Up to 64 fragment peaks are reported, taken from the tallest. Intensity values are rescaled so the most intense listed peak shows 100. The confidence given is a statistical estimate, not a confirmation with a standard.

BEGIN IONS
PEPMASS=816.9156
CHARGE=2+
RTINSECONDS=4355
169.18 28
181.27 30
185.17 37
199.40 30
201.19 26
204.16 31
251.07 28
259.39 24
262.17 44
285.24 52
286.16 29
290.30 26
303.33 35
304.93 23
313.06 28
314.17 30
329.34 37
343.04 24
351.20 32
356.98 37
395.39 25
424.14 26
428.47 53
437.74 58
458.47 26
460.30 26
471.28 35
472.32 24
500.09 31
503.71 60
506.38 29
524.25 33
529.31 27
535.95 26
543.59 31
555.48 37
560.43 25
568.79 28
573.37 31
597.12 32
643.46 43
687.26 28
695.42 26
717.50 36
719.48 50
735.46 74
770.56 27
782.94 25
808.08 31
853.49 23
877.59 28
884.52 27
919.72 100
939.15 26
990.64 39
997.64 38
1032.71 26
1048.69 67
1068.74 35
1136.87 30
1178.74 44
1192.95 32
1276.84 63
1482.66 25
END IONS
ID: AEGVVEEALPNTTFR
Probability: 90%
Theoretical neutral mass: 1631.8155 Da
Share of listed intensity explained: 20%
Bond coverage: 6 of 14
Measured neutral mass: 1631.817 Da
Residues whose order the peaks leave open: A1-E2, G3-V4, V5-E6, A8-L9, P10-N11, T12-R15
Peak labels: 201.19 b2 | 460.30 y8^2 | 506.38 y4-H2O | 524.25 y4 | 735.46 y6 | 808.08 p-H2O^2 | 919.72 y8 | 1048.69 y9 | 1276.84 y11

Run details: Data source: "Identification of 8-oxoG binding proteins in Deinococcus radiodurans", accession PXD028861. Source organism: Deinococcus radiodurans R1 = ATCC 13939 = DSM 20539. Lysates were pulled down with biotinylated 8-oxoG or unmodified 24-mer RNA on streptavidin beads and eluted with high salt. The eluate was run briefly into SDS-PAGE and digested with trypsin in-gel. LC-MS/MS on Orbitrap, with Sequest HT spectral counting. The sample: strain: R1 (ATCC 13939); material: whole-cell lysate; genotype: wild type; treatment: 8-oxoG-modified RNA bait; medium: TGY; time: harvested at OD600 0.8; extract: RNA affinity pull-down eluate. Proteolysis: trypsin. Fragmented by HCD. Expect fragment mass errors of up to 0.5 m/z.